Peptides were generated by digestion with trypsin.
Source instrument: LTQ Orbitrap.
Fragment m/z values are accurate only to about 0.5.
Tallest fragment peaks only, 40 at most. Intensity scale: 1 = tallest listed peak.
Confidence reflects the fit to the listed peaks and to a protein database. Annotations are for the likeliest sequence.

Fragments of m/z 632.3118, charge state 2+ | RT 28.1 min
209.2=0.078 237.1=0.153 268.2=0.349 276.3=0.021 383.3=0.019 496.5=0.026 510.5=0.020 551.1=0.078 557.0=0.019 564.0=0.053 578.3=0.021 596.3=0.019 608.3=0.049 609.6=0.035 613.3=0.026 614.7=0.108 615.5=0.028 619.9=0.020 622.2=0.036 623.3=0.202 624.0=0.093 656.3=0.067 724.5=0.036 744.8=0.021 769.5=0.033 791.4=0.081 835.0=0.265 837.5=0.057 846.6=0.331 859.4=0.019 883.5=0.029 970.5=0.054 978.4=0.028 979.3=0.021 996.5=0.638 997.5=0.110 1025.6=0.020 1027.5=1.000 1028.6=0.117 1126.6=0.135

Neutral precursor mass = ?
The neutral mass is 1262.609 Da, from (m/z − 1.00728) × 2.

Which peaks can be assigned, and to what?
a2+ = 209.2, b2+ = 237.1, y2+ = 268.2, y3+ = 383.3, y4+ = 496.5, y10++ = 564.0, b6+ = 608.3, parent-H2O++ = 623.3, y5+ = 656.3, y6+ = 769.5, y7+ = 883.5, y8+ = 970.5, b9-H2O+ = 978.4, b9-H2O+ isotope = 979.3, b9+ = 996.5, b9+ isotope = 997.5, y9+ = 1027.5, y9+ isotope = 1028.6, y10+ = 1126.6

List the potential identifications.
HVGSNLC[+57.0215]LDSR[+6.0201] (confidence 99%)

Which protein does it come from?
Polypeptide N-acetylgalactosaminyltransferase 2 (Galnt2, Q6PB93), residues 532 to 542.

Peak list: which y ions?
y2, y3, y4, y5, y6, y7, y8, y9 and y10.

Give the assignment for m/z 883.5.
At m/z 883.5 the ion is y7+, which denotes the last 7 residues (NLCLDSR), charge 1+.